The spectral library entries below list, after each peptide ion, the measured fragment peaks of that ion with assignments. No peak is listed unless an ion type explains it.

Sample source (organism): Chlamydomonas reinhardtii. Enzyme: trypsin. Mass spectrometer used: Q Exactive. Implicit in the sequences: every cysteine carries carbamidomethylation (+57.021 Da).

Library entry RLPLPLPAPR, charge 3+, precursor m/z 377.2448
141.102 3 PA-CO internal
157.108 3 y1-H2O
169.097 6 PA internal
175.119 7 y1
220.634 4 y4 2+
255.146 18 y2-NH3
270.193 10 b2
272.171 10 y2
326.182 2 y3-NH3
343.209 3 y3
440.261 80 y4
452.332 16 a4
480.329 100 b4
650.398 3 y6
Posterior probability: 99%